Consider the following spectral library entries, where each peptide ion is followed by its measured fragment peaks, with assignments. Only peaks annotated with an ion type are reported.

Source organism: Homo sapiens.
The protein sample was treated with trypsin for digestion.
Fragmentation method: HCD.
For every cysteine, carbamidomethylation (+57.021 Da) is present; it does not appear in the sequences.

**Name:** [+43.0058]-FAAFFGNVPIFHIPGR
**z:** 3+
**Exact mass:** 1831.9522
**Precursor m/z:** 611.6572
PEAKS
120.081 = 54 imm(F) | 163.086 = 34 a1+ | 172.071 = 10 int(GN) | 175.119 = 5 y1+ | 183.149 = 7 int(PI-CO) |
191.081 = 52 b1+ | 191.117 = 10 int(AF-CO) | 205.096 = 3 int(FG) | 211.144 = 7 int(PI) | 219.112 = 14 int(AF) |
262.118 = 86 b2+ | 267.149 = 8 int(FF-CO) | 271.139 = 4 int(GNV) | 285.133 = 3 int(FH) | 290.146 = 7 int(AAF) |
295.143 = 3 int(FF) | 305.160 = 3 a3+ | 312.165 = 4 y3-NH3+ | 329.192 = 45 y3+ | 333.154 = 36 b3+ |
363.705 = 6 y6++ | 398.217 = 4 int(IFH) | 418.207 = 4 int(FGNV) | 442.276 = 14 y4+ | 466.207 = 3 int(FFGN) |
468.773 = 32 y8++ | 480.219 = 5 b4+ | 495.269 = 8 int(PIFH) | 518.307 = 3 y9++ | 579.335 = 17 y5+ |
603.838 = 9 y11++ | 608.355 = 8 int(PIFHI) | 677.373 = 7 y12++ | 726.401 = 23 y6+ | 839.486 = 8 y7+ |
936.538 = 100 y8+ | 1035.599 = 6 y9+ | 1149.648 = 3 y10+ | 1206.670 = 9 y11+
END
Confidence: firm, 99%

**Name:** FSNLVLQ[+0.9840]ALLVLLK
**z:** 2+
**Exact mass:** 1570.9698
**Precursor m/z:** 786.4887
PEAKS
120.081 = 55 imm(F) | 129.102 = 9 y1-H2O+ | 147.112 = 10 y1+ | 185.164 = 6 int(LV-CO) | 200.139 = 9 int(NL-CO) |
202.081 = 12 int(SN) | 207.115 = 8 a2+ | 213.160 = 10 int(LV) | 228.135 = 7 int(NL) | 235.107 = 11 b2+ |
298.211 = 5 int(ALL) | 315.166 = 22 int(SNL) | 331.140 = 23 b3-H2O+ | 349.149 = 57 b3+ | 373.280 = 21 y3+ |
413.239 = 7 int(VLQ[+0.9840]A) | 427.255 = 6 int(LQ[+0.9840]AL) | 434.241 = 13 a4+ | 462.234 = 21 b4+ | 472.348 = 24 y4+ |
585.433 = 8 y5+ | 769.554 = 20 y7+ | 898.591 = 31 y8+ | 1011.679 = 100 y9+ | 1110.750 = 51 y10+
END
Confidence: firm, 99%

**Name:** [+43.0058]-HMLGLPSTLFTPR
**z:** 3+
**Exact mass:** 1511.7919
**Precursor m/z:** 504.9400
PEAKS
120.081 = 84 imm(F) | 153.077 = 9 a1+ | 158.092 = 6 y1-NH3+ | 175.118 = 30 y1+ | 181.071 = 28 b1+ |
255.144 = 26 y2-NH3+ | 272.171 = 13 y2+ | 312.112 = 35 b2+ | 373.218 = 15 y3+ | 425.197 = 11 b3+ |
482.215 = 95 b4+ | 520.285 = 100 y4+ | 595.301 = 42 b5+ | 633.369 = 41 y5+ | 734.418 = 15 y6+ |
821.447 = 15 y7+
END
Confidence: good, 90%

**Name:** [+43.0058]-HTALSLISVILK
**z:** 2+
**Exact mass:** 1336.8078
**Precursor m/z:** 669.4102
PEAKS
129.102 = 46 y1-H2O+ | 130.086 = 33 y1-NH3+ | 147.112 = 60 y1+ | 153.077 = 75 a1+ | 181.071 = 93 b1+ |
201.123 = 14 int(LS) | 260.196 = 80 y2+ | 264.109 = 61 b2-H2O+ | 282.119 = 48 b2+ | 300.190 = 19 int(ISV) |
314.206 = 13 int(LSL) | 335.145 = 39 b3-H2O+ | 353.155 = 48 b3+ | 373.279 = 44 y3+ | 413.272 = 14 int(LISV) |
424.734 = 17 b8-H2O++ | 466.236 = 21 b4+ | 472.348 = 21 y4+ | 559.381 = 49 y5+ | 660.403 = 15 parent-H2O++ |
672.465 = 36 y6+ | 785.553 = 27 y7+ | 848.462 = 23 b8-H2O+ | 849.461 = 25 b8-H2O+ iso1 | 872.578 = 100 y8+ |
947.531 = 13 b9-H2O+ | 985.660 = 74 y9+ | 1056.697 = 58 y10+ | 1157.748 = 70 y11+
END
Confidence: firm, 99%